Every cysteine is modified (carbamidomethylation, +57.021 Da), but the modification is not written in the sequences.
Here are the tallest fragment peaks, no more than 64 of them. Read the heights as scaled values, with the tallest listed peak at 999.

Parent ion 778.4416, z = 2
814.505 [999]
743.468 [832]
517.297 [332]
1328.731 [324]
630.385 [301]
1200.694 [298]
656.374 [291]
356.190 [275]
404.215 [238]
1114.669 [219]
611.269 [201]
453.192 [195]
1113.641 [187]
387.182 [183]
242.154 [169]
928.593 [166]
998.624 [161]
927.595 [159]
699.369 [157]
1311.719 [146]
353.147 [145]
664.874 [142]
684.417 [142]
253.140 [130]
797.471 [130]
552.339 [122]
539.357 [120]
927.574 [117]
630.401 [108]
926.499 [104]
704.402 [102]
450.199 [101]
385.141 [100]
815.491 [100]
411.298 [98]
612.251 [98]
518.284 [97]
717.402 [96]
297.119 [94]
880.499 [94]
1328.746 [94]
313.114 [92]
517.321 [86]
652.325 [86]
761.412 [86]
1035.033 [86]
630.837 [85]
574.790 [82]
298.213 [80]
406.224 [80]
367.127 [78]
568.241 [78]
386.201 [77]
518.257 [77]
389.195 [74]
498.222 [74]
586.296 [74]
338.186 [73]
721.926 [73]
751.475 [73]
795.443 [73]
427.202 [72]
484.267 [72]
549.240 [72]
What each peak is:
y3 +QEK	404.215
y4 +L	517.297
y5 +L	630.385
y6 +L	743.468
y7 +A	814.505
y8 +L	927.595
y9 +A	998.624
y10 +D	1113.641
y11 +S	1200.694
y12 +Q	1328.746
y12^2+	664.874
b3 +NLQ	356.190
b9	926.499
y3-18	386.201
y3-17	387.182
y7-17	797.471
y12-17	1311.719
y12-17^2+	656.374
b3-18	338.186
b6-18	611.269
b6-17	612.251
internal-LAL	298.213
internal-LALL	411.298
y8 iso1	928.593
Peptide: NLQSDALALLLQEK
Certainty: confident
Mods: none; Chemical formula: C68H118N18O23; Calculated monoisotopic mass: 1554.8617 Da; Precursor error: +4.4 ppm; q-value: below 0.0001; Residues the ladder does not order: N1-L2, Q12-K14

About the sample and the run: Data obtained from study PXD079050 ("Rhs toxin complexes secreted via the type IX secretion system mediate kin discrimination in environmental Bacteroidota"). The sample is from Chryseobacterium nematophagum. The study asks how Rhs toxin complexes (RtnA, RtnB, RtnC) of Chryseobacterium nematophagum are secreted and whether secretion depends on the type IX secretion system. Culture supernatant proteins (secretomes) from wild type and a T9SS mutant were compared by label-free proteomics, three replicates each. Conditions of this sample: material: culture supernatant (secreted proteins); genotype: wild type; time: overnight culture; extract: TCA precipitation. The digestion used trypsin. Tandem mass spectra were obtained on timsTOF HT.